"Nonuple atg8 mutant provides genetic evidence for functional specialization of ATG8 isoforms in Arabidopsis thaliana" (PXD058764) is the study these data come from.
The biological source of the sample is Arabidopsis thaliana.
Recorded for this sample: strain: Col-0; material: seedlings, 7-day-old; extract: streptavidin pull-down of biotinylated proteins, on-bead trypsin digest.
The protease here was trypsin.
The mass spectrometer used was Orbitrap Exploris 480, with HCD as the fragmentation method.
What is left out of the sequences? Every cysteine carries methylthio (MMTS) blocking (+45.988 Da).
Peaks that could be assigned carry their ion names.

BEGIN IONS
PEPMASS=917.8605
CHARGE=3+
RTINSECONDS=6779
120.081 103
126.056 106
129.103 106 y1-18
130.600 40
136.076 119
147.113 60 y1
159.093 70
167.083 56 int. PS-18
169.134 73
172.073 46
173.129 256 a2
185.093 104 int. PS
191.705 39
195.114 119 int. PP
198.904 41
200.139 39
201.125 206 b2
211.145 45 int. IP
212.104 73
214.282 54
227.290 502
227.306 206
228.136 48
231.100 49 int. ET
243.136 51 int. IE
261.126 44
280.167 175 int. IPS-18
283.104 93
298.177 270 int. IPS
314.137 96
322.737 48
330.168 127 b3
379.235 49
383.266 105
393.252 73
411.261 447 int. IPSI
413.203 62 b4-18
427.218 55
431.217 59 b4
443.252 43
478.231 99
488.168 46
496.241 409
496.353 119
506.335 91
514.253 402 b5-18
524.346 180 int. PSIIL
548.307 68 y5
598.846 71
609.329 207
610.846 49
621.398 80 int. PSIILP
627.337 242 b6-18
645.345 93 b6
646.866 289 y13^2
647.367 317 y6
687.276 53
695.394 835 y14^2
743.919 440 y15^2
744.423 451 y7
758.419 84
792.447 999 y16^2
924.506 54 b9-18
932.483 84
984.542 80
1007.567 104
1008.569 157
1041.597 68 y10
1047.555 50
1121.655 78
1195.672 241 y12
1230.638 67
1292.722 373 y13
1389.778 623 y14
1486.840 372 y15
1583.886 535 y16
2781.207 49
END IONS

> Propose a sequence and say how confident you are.
SIETTIPSIILPPPPPGPLSPVTTAQK
ID confidence: almost certain
Alternative assignments: nothing close

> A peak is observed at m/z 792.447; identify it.
The peak at m/z 792.447 is the ion y16^2, which here means the last 16 residues (PPPPPGPLSPVTTAQK), charge 2+.